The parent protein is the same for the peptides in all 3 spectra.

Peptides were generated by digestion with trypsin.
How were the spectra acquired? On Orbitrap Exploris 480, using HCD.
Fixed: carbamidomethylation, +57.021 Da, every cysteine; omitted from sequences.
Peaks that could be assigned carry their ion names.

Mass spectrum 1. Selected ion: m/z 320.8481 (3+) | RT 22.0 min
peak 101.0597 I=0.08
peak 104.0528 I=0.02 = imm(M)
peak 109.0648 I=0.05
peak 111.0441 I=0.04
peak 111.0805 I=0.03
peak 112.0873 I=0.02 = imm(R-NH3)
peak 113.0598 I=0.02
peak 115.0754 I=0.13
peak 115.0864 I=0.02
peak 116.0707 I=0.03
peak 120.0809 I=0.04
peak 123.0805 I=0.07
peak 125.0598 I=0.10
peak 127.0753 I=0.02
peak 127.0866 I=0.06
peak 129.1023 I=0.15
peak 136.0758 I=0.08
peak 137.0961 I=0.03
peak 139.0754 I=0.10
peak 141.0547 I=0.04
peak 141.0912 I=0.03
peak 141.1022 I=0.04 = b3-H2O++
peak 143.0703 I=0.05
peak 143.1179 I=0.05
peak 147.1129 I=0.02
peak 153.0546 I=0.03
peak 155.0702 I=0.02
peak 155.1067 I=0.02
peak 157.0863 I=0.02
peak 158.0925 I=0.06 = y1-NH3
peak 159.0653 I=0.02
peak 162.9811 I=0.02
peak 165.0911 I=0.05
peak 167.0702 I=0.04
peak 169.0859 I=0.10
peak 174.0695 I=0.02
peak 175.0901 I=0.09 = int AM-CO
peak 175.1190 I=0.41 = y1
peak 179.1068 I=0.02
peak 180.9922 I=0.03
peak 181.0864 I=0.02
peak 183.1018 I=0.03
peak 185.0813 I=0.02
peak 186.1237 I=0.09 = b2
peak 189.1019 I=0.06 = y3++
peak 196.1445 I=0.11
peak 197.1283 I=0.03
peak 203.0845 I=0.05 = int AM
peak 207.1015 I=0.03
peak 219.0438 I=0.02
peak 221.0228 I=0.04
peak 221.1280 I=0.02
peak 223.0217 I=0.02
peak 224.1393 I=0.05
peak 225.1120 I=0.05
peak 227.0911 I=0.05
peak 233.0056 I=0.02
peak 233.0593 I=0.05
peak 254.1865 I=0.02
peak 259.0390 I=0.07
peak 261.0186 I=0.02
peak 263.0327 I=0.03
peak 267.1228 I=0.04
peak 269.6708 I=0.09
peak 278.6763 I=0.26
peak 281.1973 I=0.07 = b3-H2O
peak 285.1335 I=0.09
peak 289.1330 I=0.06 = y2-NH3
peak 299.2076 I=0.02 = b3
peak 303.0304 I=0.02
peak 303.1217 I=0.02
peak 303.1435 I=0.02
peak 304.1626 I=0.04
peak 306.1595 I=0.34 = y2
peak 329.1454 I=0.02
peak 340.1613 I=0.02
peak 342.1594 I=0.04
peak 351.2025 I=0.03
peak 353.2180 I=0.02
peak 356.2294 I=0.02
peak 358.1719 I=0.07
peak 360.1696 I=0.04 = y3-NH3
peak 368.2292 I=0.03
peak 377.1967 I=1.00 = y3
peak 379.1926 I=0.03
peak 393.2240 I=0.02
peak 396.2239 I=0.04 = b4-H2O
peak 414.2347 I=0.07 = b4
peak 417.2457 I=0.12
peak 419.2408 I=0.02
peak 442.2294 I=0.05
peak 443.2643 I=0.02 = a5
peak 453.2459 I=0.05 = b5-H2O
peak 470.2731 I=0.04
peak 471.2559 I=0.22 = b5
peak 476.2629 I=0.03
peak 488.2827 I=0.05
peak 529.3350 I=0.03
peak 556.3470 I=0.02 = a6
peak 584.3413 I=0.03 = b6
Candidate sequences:
1) GKLDGIAMR 0.99

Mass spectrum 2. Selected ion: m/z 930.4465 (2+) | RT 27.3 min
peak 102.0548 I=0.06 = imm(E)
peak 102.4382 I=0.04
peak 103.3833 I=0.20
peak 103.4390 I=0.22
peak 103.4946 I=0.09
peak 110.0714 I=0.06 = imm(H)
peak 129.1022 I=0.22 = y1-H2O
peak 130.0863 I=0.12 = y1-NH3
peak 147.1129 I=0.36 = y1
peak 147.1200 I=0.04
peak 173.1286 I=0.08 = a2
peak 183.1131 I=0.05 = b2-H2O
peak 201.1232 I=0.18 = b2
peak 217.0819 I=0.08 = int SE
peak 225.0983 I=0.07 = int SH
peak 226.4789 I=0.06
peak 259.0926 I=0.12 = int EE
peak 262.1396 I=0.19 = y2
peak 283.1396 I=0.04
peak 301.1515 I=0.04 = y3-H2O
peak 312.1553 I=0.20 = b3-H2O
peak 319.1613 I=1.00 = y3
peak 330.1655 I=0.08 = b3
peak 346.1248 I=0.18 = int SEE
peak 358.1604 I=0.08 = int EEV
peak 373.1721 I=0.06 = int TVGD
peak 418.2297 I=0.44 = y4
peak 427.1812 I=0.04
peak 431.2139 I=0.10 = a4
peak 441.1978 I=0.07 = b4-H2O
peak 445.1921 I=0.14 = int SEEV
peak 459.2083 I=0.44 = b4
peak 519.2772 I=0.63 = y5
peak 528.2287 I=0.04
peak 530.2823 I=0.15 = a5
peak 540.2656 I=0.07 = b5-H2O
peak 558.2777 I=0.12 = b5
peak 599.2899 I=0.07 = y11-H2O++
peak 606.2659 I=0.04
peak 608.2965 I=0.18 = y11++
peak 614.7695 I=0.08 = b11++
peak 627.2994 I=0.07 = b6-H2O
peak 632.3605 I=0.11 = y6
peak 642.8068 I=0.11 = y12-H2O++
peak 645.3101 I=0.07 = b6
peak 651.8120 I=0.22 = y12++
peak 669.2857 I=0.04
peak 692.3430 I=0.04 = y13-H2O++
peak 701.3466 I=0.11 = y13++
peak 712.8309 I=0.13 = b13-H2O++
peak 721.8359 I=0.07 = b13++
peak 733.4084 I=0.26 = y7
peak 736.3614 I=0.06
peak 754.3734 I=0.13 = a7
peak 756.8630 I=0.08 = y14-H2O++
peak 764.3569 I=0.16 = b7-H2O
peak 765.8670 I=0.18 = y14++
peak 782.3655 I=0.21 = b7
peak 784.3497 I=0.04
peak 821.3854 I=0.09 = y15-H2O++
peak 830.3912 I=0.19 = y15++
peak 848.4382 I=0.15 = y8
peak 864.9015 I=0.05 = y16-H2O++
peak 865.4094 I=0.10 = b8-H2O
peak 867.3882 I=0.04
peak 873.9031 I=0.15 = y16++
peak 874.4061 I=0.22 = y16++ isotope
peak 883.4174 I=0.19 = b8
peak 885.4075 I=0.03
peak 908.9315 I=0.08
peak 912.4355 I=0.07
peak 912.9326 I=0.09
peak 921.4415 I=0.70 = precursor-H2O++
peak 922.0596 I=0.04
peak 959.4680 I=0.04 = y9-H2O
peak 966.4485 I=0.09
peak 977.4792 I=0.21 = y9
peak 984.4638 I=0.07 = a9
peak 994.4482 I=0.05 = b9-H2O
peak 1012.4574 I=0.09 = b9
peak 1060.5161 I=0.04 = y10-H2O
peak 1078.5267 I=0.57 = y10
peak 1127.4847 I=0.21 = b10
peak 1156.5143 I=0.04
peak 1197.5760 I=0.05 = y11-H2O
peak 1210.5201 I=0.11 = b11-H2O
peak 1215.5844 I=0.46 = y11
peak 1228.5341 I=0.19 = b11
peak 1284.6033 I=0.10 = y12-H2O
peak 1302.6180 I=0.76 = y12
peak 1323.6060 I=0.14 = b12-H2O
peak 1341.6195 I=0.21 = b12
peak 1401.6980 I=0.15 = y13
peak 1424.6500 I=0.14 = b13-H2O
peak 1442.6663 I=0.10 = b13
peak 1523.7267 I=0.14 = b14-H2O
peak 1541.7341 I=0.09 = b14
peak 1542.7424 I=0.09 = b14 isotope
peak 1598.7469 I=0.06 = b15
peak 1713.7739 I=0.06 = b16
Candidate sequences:
1) LSEEVSHTEDTITVGDK 0.99

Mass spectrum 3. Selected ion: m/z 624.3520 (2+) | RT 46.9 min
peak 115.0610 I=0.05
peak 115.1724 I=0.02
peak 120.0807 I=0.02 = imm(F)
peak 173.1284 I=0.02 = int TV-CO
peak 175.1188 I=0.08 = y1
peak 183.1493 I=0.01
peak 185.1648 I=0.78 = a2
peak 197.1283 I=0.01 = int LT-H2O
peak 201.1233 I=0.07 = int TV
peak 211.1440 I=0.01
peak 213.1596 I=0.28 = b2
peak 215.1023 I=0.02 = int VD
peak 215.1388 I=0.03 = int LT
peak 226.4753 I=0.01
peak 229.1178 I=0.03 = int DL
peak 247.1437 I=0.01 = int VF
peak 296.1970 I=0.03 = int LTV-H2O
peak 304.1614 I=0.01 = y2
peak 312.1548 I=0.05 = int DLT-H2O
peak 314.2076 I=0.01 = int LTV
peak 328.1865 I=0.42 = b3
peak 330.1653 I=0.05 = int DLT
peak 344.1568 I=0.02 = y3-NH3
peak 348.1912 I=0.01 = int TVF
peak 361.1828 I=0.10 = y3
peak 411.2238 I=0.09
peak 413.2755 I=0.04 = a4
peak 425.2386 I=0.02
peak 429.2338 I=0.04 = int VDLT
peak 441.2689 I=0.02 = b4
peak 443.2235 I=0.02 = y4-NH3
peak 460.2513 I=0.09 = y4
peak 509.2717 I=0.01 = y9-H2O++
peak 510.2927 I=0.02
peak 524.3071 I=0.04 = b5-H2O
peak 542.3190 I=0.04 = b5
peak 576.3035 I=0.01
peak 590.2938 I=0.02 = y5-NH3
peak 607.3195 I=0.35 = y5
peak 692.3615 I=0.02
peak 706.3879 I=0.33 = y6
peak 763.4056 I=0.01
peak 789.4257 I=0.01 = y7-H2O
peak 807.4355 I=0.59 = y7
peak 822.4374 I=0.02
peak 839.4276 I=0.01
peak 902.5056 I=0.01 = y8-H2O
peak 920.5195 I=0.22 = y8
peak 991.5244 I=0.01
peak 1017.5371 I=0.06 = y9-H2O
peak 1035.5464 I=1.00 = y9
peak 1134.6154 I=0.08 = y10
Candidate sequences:
1) LVDLTVFVGER 0.99

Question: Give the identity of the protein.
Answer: Glyceraldehyde-3-phosphate dehydrogenase (gap, A0A2A2UIN4, Streptomyces albidoflavus).

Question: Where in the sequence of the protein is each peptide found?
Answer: LSEEVSHTEDTITVGDK (55-71), GKLDGIAMR (226-234), LVDLTVFVGER (324-334).

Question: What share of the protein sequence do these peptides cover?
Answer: 11% coverage, from 37 of 335 residues.